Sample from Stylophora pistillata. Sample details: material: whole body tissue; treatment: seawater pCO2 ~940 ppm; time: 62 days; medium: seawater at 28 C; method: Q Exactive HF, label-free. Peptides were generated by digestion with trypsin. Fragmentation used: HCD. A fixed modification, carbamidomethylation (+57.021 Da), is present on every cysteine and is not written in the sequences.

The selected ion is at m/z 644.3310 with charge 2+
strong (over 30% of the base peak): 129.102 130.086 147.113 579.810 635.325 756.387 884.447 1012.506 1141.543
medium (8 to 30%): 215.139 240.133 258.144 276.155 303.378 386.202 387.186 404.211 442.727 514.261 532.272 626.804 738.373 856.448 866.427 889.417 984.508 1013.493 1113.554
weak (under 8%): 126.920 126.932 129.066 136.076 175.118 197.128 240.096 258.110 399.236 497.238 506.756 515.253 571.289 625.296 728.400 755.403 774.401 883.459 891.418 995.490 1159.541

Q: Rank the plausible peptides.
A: ELRDELQQEK (confidence 99%)

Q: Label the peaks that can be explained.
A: {"y(1)": 147.113, "y(2)": 276.155, "y(3)": 404.211, "y(4)": 532.272, "y(6)": 774.401, "y(7)": 889.417, "y(9)²⁺": 579.810, "b(3)": 399.236, "b(4)": 514.261, "b(6)": 756.387, "b(7)": 884.447, "b(7)²⁺": 442.727, "b(8)": 1012.506, "b(8)²⁺": 506.756, "b(9)": 1141.543, "y(1)-H2O": 129.102, "y(1)-NH3": 130.086, "y(2)-H2O": 258.144, "y(3)-H2O": 386.202, "y(3)-NH3": 387.186, "y(4)-NH3": 515.253, "b(4)-NH3": 497.238, "b(5)-H2O": 625.296, "b(6)-H2O": 738.373, "b(7)-H2O": 866.427, "b(8)-NH3": 995.490, "a(2)": 215.139, "a(7)": 856.448, "a(8)": 984.508, "a(9)": 1113.554, "prec-H2O²⁺": 635.325, "internal QE-H2O": 240.096, "internal QE": 258.110}

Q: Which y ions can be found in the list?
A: y1, y2, y3, y4, y6, y7 and y9.

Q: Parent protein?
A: Kelch-like protein 12 (klhl12, A0A2B4SW58), residues 1043 to 1052.

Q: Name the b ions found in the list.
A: b3, b4, b6, b7, b8 and b9.